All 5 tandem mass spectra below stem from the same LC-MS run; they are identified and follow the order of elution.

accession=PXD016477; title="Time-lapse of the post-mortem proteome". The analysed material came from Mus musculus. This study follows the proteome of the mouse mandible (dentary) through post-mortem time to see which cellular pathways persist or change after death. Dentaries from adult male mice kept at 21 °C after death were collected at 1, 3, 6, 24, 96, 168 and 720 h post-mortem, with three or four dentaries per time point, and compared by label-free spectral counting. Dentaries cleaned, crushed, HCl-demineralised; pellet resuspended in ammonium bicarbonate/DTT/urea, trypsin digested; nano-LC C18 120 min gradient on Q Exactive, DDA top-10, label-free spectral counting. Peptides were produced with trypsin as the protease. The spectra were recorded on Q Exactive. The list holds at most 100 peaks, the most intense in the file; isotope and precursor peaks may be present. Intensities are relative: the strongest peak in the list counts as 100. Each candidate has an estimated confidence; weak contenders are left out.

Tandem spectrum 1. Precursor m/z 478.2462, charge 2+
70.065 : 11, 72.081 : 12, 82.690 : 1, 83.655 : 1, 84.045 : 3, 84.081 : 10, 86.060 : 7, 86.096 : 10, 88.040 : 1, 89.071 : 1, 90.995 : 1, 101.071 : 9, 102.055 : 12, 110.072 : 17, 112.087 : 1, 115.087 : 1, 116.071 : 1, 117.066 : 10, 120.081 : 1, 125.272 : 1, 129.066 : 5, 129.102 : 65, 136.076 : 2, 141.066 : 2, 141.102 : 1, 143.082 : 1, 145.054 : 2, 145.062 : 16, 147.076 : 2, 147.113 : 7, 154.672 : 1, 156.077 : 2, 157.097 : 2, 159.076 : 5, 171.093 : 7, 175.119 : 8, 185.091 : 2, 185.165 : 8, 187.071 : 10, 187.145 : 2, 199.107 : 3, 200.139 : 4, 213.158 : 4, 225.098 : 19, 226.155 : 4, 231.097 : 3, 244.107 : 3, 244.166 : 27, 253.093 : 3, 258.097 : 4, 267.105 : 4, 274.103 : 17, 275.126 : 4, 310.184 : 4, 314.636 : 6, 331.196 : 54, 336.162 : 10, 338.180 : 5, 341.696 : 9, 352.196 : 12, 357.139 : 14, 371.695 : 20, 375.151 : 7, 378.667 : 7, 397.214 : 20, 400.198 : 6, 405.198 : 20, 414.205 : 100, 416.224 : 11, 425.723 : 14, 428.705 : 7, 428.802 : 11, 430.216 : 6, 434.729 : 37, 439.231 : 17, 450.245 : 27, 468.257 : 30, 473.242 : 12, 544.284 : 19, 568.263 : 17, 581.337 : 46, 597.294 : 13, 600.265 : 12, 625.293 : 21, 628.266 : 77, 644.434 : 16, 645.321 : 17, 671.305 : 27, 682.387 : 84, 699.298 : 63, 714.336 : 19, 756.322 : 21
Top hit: SGETLHSPK
Estimated confidence: very high
Matched intensity: 50% | Bonds covered: 8 of 8 | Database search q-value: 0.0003 | Protein: Alpha-2-HS-glycoprotein (Ahsg, P29699) | Position in protein: 314-322 | Peptide ends: one end was not made by the enzyme
Explained peaks:
mz,ion
682.387,y6
129.102,y1-H2O
331.196,y3
581.337,y5
434.729,y8^2
468.257,y4
244.166,y2
450.245,y4-H2O
625.293,b6
405.198,b8^2
397.214,y7-H2O^2
274.103,b3
110.072,imm H
439.231,int. TLHS
145.062,b2
425.723,y8-H2O^2
357.139,b4-H2O
597.294,a6
352.196,int. TLH
102.055,imm E
70.065,imm P
117.066,a2
86.096,imm L/I
84.081,imm K-NH3
341.696,y6^2
375.151,b4
147.113,y1
338.180,int. LHS
226.155,y2-H2O
84.045,imm E-H2O

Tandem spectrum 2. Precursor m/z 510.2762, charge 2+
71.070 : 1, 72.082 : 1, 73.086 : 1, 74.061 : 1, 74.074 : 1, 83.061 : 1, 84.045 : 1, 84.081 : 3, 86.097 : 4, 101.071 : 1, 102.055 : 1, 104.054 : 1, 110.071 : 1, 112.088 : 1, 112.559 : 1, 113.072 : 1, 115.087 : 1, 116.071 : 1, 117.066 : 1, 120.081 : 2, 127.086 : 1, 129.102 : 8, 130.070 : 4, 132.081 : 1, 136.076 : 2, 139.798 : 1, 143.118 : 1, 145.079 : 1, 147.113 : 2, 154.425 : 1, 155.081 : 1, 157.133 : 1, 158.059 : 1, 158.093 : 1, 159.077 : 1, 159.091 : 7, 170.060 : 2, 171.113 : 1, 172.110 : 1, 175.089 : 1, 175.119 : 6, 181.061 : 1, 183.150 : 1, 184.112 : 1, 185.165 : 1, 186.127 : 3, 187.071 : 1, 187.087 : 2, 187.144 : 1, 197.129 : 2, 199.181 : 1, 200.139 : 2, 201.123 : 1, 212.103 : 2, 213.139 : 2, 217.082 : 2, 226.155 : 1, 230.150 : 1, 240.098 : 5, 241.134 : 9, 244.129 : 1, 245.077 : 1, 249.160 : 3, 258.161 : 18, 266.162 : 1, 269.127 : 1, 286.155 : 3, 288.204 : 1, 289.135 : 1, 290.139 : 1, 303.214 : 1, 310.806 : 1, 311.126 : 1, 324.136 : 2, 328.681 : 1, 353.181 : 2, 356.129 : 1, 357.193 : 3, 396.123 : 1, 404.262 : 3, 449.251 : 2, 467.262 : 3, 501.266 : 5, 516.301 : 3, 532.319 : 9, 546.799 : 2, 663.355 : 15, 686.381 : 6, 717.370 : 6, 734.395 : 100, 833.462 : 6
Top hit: WVAMQTKR
Estimated confidence: very high
Matched intensity: 65% | Bonds covered: 7 of 7 | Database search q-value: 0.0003 | Protein: Cytochrome c oxidase subunit 4 isoform 1, mitochondrial (Cox4i1, P19783) | Position in protein: 137-144 | Peptide ends: one end was not made by the enzyme
Explained peaks:
mz,ion
734.395,y6
258.161,a2
663.355,y5
532.319,y4
159.091,imm W
833.462,y7
717.370,y6-NH3
175.119,y1
501.266,precursor-H2O^2
286.155,b2
84.081,imm K-NH3
404.262,y3
357.193,b3
303.214,y2
72.082,imm V
84.045,imm Q-NH3
101.071,imm Q
143.118,int. VA-CO
230.150,int. TK
171.113,int. VA
158.093,y1-NH3
104.054,imm M
112.088,imm R-NH3
74.061,imm T
73.086,imm V 13C

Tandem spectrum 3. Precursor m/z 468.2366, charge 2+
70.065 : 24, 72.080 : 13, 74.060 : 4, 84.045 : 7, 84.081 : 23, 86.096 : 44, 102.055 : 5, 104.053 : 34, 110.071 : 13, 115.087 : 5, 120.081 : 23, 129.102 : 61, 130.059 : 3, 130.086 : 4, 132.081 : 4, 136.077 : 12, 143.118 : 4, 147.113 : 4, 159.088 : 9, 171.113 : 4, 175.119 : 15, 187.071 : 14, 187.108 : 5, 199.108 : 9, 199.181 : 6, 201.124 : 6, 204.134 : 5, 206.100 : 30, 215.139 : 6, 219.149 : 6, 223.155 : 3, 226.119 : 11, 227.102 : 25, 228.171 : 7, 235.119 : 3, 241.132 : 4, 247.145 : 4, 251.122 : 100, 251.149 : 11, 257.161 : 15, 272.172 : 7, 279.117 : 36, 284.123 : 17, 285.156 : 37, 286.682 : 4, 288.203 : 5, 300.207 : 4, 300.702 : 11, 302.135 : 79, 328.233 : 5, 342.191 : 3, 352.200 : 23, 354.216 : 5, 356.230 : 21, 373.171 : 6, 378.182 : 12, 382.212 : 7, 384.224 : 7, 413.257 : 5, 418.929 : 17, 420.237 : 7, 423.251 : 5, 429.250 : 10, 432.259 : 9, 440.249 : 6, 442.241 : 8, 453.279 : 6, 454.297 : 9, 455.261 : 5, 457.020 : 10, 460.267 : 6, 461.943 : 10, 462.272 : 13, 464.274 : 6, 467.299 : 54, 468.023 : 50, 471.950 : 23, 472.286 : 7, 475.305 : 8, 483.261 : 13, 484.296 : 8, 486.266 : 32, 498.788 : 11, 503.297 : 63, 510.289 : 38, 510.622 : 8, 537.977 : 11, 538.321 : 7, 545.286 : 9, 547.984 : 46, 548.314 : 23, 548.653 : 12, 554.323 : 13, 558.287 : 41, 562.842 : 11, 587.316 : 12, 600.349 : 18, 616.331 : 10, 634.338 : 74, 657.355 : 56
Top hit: MFVKGAPEG
Estimated confidence: high
Matched intensity: 39% | Bonds covered: 4 of 8 | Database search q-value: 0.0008 | Peptide ends: one end was not made by the enzyme
Explained peaks:
mz,ion
251.122,a2
302.135,y3
634.338,b6
657.355,y7
558.287,y6
279.117,b2
104.053,imm M
70.065,imm P
84.081,imm K-NH3
120.081,imm F
356.230,int. VKGA
284.123,y3-H2O
257.161,int. KGA
187.071,y2-H2O
72.080,imm V
378.182,b3
226.119,int. GAP
616.331,b6-H2O
432.259,int. FVKG
545.286,b5-H2O
84.045,imm E-H2O
373.171,y4
102.055,imm E
354.216,int. KGAP

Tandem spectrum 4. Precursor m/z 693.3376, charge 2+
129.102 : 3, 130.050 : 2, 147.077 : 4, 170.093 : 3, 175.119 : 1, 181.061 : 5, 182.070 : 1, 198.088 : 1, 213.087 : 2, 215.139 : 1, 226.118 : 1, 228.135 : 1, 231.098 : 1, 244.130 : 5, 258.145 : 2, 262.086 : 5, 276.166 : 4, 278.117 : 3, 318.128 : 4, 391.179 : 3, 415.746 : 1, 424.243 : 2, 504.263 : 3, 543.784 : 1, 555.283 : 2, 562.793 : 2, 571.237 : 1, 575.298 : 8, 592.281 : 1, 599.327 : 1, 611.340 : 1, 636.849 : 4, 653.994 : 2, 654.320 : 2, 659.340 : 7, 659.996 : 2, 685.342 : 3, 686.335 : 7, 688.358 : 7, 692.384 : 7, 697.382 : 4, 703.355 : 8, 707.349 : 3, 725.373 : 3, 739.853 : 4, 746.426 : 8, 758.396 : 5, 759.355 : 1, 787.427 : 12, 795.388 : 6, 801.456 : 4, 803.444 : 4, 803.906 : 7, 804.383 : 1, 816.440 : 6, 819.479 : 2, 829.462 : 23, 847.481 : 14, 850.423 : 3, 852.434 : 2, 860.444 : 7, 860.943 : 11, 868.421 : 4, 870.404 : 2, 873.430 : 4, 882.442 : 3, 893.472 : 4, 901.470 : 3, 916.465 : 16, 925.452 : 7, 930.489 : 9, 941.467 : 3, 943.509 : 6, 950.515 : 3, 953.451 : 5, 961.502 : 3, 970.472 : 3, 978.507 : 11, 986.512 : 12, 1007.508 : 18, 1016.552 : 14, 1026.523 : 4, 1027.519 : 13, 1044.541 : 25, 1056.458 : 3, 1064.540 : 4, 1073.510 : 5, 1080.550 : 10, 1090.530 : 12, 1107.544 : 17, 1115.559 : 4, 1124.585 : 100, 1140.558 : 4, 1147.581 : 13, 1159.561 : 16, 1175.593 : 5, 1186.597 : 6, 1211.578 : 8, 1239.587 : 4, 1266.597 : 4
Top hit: NM[Oxidation]PPRLPANTMQ
Estimated confidence: very high
Matched intensity: 37% | Bonds covered: 8 of 11 | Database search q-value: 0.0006 | Protein: Keratocan (Kera, O35367) | Position in protein: 207-218 | Peptide ends: one end was not made by the enzyme
Explained peaks:
mz,ion
1124.585,y10
829.462,b8-CH4SO
1007.508,b9
1107.544,y10-NH3
1027.519,y9
1090.530,b10-H2O
930.489,y8
943.509,b9-CH4SO
1175.593,b11-CH4SO
262.086,b2
893.472,b8
1239.587,b11
147.077,y1
697.382,a6
725.373,b6
504.263,b9^2
278.117,y2
562.793,y10^2
130.050,y1-NH3
198.088,b2-CH4SO

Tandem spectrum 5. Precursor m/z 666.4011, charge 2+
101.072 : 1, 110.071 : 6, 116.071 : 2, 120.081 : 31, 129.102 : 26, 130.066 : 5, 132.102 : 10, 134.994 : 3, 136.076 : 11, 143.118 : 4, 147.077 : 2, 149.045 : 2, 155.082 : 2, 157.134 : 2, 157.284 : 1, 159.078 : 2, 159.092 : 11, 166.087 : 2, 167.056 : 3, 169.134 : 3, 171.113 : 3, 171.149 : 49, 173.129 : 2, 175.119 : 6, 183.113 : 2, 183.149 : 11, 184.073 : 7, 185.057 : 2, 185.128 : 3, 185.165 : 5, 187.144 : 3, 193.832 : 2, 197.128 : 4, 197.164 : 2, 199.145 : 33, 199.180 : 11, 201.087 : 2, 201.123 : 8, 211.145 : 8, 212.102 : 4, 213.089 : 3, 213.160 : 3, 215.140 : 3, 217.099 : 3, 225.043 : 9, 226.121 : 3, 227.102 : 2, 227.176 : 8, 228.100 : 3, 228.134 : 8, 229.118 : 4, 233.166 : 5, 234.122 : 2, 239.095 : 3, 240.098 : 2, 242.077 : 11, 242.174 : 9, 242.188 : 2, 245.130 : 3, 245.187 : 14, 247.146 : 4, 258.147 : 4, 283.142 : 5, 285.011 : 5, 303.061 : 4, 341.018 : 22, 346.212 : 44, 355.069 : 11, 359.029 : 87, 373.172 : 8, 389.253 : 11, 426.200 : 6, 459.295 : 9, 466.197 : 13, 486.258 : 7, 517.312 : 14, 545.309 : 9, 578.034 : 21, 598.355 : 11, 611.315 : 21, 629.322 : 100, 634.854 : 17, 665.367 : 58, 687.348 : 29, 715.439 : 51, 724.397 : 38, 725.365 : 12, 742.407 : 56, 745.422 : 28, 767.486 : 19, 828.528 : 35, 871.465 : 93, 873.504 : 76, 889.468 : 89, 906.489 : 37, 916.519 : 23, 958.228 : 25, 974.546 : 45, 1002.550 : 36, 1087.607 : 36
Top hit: VVFLKQLDSGLL
Estimated confidence: very high
Matched intensity: 29% | Bonds covered: 8 of 11 | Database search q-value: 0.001 | Protein: Large ribosomal subunit protein eL6 (Rpl6, P47911) | Position in protein: 170-181 | Peptide ends: one end was not made by the enzyme
Explained peaks:
mz,ion
873.504,y8
715.439,b6
171.149,a2
346.212,b3
1087.607,b10
828.528,b7
199.145,b2
120.081,imm F
745.422,y7
517.312,int. FLKQ
245.187,y2
389.253,int. FLK
132.102,y1
459.295,b4
373.172,int. LDSG
227.176,y2-H2O
486.258,y5-H2O
258.147,int. SGL
101.072,imm Q